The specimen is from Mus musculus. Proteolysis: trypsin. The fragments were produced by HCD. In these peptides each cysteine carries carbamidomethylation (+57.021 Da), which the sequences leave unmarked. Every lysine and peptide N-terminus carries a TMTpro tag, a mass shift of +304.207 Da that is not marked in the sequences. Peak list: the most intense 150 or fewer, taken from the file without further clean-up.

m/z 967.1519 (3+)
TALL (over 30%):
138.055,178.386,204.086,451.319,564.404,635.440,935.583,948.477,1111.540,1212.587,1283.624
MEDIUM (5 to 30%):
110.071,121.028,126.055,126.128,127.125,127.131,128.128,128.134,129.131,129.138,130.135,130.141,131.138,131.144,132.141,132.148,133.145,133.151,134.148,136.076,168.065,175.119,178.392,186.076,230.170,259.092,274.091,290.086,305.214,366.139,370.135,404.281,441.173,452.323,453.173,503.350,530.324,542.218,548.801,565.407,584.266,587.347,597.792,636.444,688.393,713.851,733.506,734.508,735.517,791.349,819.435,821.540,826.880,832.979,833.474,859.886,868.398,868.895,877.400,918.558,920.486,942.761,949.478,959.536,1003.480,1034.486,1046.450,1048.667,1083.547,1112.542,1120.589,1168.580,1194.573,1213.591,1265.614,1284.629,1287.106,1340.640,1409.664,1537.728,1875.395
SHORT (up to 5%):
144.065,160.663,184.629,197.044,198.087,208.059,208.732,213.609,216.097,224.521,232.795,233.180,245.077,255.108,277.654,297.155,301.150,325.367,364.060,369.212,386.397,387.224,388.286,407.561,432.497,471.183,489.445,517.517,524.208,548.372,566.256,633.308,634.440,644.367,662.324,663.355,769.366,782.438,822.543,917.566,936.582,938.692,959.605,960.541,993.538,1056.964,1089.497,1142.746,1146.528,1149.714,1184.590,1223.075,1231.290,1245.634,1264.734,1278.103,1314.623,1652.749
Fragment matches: 635.440 (y3); 451.319 (y1); 948.477 (b6); 1111.540 (b7); 1212.587 (b8); 564.404 (y2); 1283.624 (b9); 935.583 (y6); 821.540 (y5); 132.148 (reporter ion); 819.435 (b5); 131.144 (reporter ion); 129.138 (reporter ion); 127.131 (reporter ion); 128.134 (reporter ion); 1265.614 (b9-H2O); 688.393 (b4); 128.128 (reporter ion); 130.141 (reporter ion); 134.148 (reporter ion); 133.145 (reporter ion); 133.151 (reporter ion); 1284.629 (b9+i); 1194.573 (b8-H2O); 130.135 (reporter ion); 131.138 (reporter ion); 136.076 (immonium Y); 129.131 (reporter ion); 1112.542 (b7+i); 734.508 (y4); 126.128 (reporter ion); 132.141 (reporter ion); 127.125 (reporter ion); 530.324 (b2); 636.444 (y3+i); 949.478 (b6+i); 1409.664 (b11-H3PO4); 305.214 (cleaved tag); 1213.591 (b8+i); 1083.547 (a7); 918.558 (y6-NH3); 565.407 (y2+i); 920.486 (a6); 587.347 (b3); 1537.728 (b12-H3PO4); 452.323 (y1+i); 1048.667 (y7); 735.517 (y4+i); 1340.640 (b10); 1264.734 (y9); 936.582 (y6+i); 822.543 (y5+i); 917.566 (y6-H2O); 1652.749 (b13-H3PO4); 1184.590 (a8); 1149.714 (y8); 301.150 (internal-NSV)
Putative peptide: PQGTMEYTAGS(ph)QDTLNSVALK, probability 98%
Modified residues: phosphorylation on S11
Chemical formula: C109[13C]14H202N27[15N]4O44PS
Calculated monoisotopic mass: 2898.4331 Da
Intensity explained: 59%
Order taken from the database: P1-Q2, S11-Q12